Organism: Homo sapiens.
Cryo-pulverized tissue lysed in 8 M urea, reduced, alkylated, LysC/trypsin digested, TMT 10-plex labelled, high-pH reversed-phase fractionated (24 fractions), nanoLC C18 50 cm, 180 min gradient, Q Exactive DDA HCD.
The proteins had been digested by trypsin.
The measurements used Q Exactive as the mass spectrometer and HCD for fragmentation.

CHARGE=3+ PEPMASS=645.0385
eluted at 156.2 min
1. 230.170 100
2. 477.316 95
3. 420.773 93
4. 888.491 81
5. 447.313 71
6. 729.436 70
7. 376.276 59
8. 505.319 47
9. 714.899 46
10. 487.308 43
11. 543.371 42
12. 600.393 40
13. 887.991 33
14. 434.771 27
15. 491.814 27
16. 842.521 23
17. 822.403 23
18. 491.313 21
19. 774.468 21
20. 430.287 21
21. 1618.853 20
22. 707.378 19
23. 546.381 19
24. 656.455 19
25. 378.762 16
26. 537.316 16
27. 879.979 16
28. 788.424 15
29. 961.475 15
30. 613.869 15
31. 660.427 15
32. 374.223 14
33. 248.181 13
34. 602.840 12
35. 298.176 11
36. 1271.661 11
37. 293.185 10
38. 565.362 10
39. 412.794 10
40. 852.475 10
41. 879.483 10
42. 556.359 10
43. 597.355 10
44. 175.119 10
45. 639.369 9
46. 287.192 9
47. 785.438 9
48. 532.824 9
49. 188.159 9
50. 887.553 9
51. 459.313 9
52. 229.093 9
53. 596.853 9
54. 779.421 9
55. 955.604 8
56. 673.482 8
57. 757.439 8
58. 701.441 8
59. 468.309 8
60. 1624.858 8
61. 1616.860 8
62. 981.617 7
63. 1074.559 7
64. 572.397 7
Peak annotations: whole tag = 230.170, b1 = 287.192, b2 = 374.223, y1 = 376.276, a3 = 459.313, b3 = 487.308, y2 = 505.319, b8²⁺ = 556.359, a4 = 572.397, b4 = 600.393, y8²⁺ = 602.840, b9²⁺ = 613.869, prec-NH3³⁺ = 639.369, a5 = 701.441, y4 = 707.378, b11²⁺ = 714.899, b5 = 729.436, b12²⁺ = 779.421, y5 = 822.403, b6 = 842.521, b7 = 955.604, y6-NH3 = 961.475, y7-NH3 = 1074.559
Sequence: [+229.1629]-GSLLELLRDSDEK[+229.1629] (0.99)
Elemental formula: C78[13C]8H147N19[15N]2O28
Calculated monoisotopic mass: 1932.0934 Da
Precursor error: +0.2 ppm
Bonds covered: 11 of 12
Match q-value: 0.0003
Species: Homo sapiens
Measured neutral mass: 1932.094 Da